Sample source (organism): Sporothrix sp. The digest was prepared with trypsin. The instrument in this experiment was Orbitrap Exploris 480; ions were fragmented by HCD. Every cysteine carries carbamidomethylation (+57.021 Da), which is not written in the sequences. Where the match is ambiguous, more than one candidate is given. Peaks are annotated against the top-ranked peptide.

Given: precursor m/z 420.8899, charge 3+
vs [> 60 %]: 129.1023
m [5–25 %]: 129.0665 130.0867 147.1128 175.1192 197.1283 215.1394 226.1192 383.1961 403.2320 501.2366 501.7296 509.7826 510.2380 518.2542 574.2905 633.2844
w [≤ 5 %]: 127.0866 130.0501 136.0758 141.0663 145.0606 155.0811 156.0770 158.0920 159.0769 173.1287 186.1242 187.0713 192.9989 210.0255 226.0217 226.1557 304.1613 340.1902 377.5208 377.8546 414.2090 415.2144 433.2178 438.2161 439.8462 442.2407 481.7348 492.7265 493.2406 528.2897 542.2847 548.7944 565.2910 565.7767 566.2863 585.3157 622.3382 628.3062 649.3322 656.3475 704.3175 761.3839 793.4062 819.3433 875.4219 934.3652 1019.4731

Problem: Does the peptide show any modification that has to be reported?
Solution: The answer is no.

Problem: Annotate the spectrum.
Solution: 175.1192 -> y1+, 304.1613 -> y2+, 403.2320 -> y3+, 518.2542 -> y4+, 633.2844 -> y5+, 761.3839 -> y6+, 875.4219 -> y7+, 438.2161 -> y7++, 481.7348 -> y8++, 1019.4731 -> y9+, 510.2380 -> y9++, 574.2905 -> y10++, 383.1961 -> y10+++, 158.0920 -> y1-NH3+, 501.2366 -> y4-NH3+, 501.7296 -> y9-NH3++, 565.2910 -> y10-H2O++, 565.7767 -> y10-NH3++, 415.2144 -> precursor-NH3+++

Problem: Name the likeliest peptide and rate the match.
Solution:
1) LKGSNKDDVER (very strong)